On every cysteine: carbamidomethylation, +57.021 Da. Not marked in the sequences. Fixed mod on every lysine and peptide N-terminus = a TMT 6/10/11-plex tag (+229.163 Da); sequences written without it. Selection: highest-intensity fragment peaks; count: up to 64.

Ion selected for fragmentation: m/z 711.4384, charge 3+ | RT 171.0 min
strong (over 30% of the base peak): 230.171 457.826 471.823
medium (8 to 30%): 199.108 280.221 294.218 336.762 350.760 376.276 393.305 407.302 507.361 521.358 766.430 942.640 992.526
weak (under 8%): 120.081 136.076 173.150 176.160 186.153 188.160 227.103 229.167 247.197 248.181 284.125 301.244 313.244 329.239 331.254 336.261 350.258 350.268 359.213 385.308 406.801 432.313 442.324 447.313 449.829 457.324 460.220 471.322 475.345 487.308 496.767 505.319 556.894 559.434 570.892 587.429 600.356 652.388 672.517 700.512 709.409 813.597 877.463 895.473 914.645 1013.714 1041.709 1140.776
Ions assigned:
  376.276 y1 +K
  505.319 y2 +E
  652.388 y3 +F
  709.409 y4 +G
  766.430 y5 +G
  895.473 y6 +E
  992.526 y7 +P
  496.767 y7^2+
  587.429 b1 +K
  294.218 b1^2+
  700.512 b2 +I
  350.760 b2^2+
  813.597 b3 +L
  407.302 b3^2+
  942.640 b4 +E
  471.823 b4^2+
  1041.709 b5 +V
  521.358 b5^2+
  1140.776 b6 +V
  570.892 b6^2+
  487.308 y2-H2O
  877.463 y6-H2O
  559.434 a1
  672.517 a2
  914.645 a4
  1013.714 a5
  199.108 internal PE-CO
  227.103 internal PE
  284.125 internal PEG
  120.081 Imm-F
  230.171 cleaved tag
Interpretation: KILEVVPEGGFEK
Posterior probability: 99%
Formula: C91[13C]12H169N18[15N]3O26
Monoisotopic mass: 2131.2861 Da
Bonds covered: 12 of 12
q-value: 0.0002
Measured neutral mass: 2131.293 Da

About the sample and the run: Organism(s): Emiliania huxleyi. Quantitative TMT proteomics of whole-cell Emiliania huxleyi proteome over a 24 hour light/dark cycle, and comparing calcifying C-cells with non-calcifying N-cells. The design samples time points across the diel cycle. The proteins underwent trypsin digestion. Recorded with HCD fragmentation (instrument: Q Exactive HF).